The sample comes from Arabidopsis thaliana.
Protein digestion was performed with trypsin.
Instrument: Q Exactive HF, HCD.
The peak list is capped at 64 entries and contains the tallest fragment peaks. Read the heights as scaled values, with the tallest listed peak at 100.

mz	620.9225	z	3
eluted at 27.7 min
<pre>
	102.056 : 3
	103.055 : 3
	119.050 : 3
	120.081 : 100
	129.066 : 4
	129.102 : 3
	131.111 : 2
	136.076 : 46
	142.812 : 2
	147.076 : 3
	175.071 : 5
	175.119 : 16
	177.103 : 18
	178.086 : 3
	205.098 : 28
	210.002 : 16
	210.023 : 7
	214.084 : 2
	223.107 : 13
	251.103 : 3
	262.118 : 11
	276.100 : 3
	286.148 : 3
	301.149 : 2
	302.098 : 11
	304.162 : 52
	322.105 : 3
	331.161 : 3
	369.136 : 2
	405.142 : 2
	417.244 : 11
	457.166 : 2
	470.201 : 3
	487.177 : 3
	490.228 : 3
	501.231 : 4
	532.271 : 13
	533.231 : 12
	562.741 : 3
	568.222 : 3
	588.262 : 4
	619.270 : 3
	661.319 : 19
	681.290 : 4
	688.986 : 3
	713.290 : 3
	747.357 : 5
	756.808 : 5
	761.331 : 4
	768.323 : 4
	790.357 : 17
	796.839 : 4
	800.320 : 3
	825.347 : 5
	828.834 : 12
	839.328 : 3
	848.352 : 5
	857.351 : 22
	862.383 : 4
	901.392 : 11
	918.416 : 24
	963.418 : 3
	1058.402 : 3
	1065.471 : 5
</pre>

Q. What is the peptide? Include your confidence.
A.
* FGGSSGEDTEM(+15.99)KEADER: secure, 99%

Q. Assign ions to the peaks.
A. 102.056 -> imm(E) | 120.081 -> imm(F) | 175.119 -> y1 | 177.103 -> a2 | 205.098 -> b2 | 262.118 -> b3 | 286.148 -> y2-H2O | 302.098 -> internal GED | 304.162 -> y2 | 490.228 -> y4 | 562.741 -> y9++ | 619.270 -> y5 | 681.290 -> y12-CH4SO++ | 713.290 -> y12++ | 747.357 -> y6 | 756.808 -> y13++ | 768.323 -> y14-CH4SO++ | 796.839 -> y15-CH4SO++ | 800.320 -> y14++ | 825.347 -> y16-CH4SO++ | 828.834 -> y15++ | 848.352 -> y16-H2O++ | 857.351 -> y16++
Probably co-isolated: SSM(+15.99)QEEDLER [z=2] - 175.071 -> b2 | 322.105 -> b3 | 417.244 -> y3 | 532.271 -> y4 | 661.319 -> y5 | 790.357 -> y6 | 918.416 -> y7